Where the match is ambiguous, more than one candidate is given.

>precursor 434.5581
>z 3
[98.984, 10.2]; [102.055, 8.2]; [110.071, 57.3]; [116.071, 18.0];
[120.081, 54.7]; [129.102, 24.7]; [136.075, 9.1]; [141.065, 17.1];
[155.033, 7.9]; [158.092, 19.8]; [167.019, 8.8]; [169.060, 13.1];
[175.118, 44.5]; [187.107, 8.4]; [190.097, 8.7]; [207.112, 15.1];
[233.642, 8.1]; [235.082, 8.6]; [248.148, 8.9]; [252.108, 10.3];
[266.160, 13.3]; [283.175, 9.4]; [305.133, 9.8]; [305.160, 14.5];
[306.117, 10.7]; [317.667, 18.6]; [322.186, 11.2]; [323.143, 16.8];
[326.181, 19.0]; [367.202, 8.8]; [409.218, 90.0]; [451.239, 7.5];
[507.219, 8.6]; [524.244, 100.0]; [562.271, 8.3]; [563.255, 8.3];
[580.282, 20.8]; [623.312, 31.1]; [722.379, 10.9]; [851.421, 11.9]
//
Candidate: ANHKEVVDSFR
Estimated confidence: firm
Other possibilities: none
Formula: C56H88N18O18
Theoretical neutral mass: 1300.6524 Da
Error: +0.1 ppm
Share of listed intensity explained: 74%
Bonds covered: 8 of 10
Observed mass: 1300.652 Da
Termini: one end was not made by the enzyme
Fragment assignments: 102.055 imm. E, 110.071 imm. H, 120.081 imm. F, 158.092 a2, 169.060 b2-NH3, 175.118 y1, 252.108 internal NH, 266.160 internal HK, 305.133 b3-H2O, 305.160 y2-NH3, 306.117 b3-NH3, 322.186 y2, 323.143 b3, 409.218 y3, 451.239 b4, 507.219 y4-NH3, 524.244 y4, 562.271 b5-H2O, 563.255 b5-NH3, 580.282 b5, 623.312 y5, 722.379 y6, 851.421 y7

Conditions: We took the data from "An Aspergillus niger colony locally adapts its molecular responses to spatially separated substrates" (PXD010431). Material from Aspergillus niger was analysed. Colony section proteins digested with trypsin; peptides analysed by LC-MS/MS on a Q Exactive. The sample: extract: tryptic peptides. The digestion used trypsin. Recorded on Q Exactive.